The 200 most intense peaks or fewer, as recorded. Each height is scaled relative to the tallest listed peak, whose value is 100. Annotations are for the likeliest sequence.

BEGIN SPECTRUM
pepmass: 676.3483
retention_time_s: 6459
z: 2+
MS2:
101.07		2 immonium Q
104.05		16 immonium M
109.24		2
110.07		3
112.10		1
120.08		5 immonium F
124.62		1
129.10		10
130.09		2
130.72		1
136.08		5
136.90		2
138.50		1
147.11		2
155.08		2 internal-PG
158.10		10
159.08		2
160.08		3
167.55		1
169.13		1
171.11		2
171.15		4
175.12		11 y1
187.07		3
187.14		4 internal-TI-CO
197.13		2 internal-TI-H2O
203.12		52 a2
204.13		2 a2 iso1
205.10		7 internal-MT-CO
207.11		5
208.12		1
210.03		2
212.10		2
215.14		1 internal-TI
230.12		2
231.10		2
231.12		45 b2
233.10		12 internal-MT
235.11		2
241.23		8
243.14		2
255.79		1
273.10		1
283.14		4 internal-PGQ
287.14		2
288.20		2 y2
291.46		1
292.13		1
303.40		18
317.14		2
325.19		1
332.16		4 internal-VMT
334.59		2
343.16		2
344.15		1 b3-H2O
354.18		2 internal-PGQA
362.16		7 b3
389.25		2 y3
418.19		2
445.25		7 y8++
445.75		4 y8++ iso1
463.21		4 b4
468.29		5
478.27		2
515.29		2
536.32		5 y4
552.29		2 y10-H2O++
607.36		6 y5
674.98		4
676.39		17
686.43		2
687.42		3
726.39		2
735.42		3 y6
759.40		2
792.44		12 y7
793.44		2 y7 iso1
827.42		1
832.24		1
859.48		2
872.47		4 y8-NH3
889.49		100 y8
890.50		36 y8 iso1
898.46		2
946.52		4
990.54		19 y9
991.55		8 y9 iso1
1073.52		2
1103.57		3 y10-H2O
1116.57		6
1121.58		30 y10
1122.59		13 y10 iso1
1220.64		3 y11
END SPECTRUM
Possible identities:
- MVMTPGQAFTIR: firm, 99%
PTMs: none; Chemical formula: C59H98N16O16S2; Precursor error: +2.4 ppm; Cleavages seen: 11 of 11; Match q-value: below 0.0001; Residues whose order the peaks leave open: none

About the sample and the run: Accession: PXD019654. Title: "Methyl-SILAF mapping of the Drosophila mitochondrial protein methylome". The sample analysed here came from Drosophila melanogaster. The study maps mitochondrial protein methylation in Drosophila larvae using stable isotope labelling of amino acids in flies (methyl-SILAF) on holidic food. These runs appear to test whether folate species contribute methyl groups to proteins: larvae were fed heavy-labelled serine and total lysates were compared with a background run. Protein cleavage by trypsin. Fragmentation was carried out by HCD.